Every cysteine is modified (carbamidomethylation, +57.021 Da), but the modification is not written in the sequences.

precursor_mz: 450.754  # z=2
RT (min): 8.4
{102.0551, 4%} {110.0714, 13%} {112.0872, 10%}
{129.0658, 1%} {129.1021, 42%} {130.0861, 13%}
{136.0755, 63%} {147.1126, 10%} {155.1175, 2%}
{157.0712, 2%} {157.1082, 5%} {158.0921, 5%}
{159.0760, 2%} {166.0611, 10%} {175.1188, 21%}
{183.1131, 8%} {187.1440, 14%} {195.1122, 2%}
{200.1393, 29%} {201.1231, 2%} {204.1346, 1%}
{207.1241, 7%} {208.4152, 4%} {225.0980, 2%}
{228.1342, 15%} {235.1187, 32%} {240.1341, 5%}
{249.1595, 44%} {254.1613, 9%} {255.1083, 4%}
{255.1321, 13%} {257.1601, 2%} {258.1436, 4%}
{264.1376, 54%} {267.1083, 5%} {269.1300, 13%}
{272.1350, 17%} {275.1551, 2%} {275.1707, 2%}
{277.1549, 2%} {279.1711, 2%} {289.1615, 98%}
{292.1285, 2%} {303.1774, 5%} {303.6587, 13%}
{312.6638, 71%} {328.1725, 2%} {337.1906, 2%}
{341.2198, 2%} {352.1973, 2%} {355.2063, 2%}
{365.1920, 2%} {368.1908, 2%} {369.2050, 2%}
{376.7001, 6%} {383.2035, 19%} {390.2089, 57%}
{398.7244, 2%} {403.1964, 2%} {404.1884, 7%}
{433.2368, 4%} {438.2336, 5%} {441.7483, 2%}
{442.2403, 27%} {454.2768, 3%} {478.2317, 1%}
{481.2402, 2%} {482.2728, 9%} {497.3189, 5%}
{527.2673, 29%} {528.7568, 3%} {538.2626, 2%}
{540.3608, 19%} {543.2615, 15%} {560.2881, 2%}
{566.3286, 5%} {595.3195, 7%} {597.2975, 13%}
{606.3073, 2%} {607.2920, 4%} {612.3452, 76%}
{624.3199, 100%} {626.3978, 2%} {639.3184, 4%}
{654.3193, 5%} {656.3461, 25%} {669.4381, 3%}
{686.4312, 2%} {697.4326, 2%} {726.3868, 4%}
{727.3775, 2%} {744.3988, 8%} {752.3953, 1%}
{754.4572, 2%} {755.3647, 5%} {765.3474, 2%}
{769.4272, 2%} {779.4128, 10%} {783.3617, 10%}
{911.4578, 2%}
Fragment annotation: R-NH3 immonium (112.0872) | y1-H2O (157.1082) | y1-NH3 (158.0921) | y1 (175.1188) | a2 (200.1393) | b2 (228.1342) | y2-NH3 (272.1350) | y2 (289.1615) | y5 2+ (337.1906) | b3 (341.2198) | y3 (404.1884) | p-H2O 2+ (441.7483) | p-NH3 2+ (442.2403) | b4 (497.3189) | y4-NH3 (543.2615) | y4 (560.2881) | b5-NH3 (595.3195) | b5 (612.3452) | y5-NH3 (656.3461) | b6 (726.3868) | y6-NH3 (769.4272)
Rank 1: NLIRDNR (near certain)
Formula: C36H65N15O12 | Theoretical neutral mass: 899.4937 Da | Intensity explained: 31% | Bonds covered: 5 of 6 | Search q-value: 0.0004 | Source protein: T-complex protein 1 subunit epsilon (CCT5, P48643) | Organism: Homo sapiens | Measured neutral mass: 899.493 Da
Probable second peptide in the scan: RPEVDGEKYQK (3+, m/z 450.23): y1 (147.1126) | b2 (254.1613) | y2 (275.1707) | b3 (383.2035) | y3 (438.2336) | b4 (482.2728) | y4 (566.3286) | b5 (597.2975) | b6 (654.3193) | y6 (752.3953) | b7 (783.3617) | b8 (911.4578)

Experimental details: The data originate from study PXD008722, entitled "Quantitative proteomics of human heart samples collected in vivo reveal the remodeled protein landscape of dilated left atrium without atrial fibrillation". Sample organism: Homo sapiens. Conditions of this sample: material: right atrium biopsy; clinical group: mitral valve regurgitation; fraction: 9. The proteins underwent trypsin digestion. These are HCD spectra acquired on Q Exactive.